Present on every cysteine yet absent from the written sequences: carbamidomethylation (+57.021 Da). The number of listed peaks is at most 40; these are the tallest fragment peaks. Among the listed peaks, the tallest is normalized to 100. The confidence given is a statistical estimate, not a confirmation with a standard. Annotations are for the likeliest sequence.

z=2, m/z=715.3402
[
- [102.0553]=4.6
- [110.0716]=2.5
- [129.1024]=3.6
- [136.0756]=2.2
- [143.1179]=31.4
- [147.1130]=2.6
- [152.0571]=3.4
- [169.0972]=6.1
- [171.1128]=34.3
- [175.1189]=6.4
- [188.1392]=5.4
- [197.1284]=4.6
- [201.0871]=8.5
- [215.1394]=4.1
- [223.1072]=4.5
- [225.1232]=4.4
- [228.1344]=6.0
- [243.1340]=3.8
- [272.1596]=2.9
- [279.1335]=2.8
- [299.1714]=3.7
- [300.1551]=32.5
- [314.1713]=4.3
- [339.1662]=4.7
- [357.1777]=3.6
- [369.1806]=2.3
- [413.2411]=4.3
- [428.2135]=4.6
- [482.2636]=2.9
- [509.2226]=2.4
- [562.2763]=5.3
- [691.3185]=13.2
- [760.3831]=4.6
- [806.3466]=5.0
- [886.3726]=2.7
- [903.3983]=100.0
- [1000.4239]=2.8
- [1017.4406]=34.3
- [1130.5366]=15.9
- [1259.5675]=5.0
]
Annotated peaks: 102.0553: imm(E); 143.1179: a2; 171.1128: b2; 175.1189: y1; 201.0871: internal AE; 215.1394: internal EL-28; 225.1232: internal EL-18; 228.1344: internal LN; 243.1340: internal EL; 272.1596: a3; 300.1551: b3; 314.1713: internal AEL; 339.1662: internal ELN-18; 357.1777: internal ELN; 413.2411: b4; 428.2135: internal AELN; 509.2226: y8^2; 562.2763: y4; 691.3185: y5; 806.3466: y6; 886.3726: y7-17; 903.3983: y7; 1000.4239: y8-17; 1017.4406: y8; 1259.5675: y10
Best candidate: VAELNPDENCIR
Chance of being right: 0.99
Modifications: only the fixed ones
Elemental formula: C58H96N18O22S
Monoisotopic mass: 1428.6667 Da
Mass error: -0.6 ppm
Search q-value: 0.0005
Protein: Sulfide:quinone oxidoreductase, mitochondrial (Sqor, Q9R112)
Protein's organism: Mus musculus

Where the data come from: The biological source of the sample is Mus musculus. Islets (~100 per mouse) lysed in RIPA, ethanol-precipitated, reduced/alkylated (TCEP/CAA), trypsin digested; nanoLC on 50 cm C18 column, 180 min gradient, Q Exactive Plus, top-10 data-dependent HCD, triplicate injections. Sample details: strain: NOD; material: pancreatic islets. Digestion enzyme: trypsin. Where isotope peaks gave a fragment's charge, it was converted to its singly charged m/z.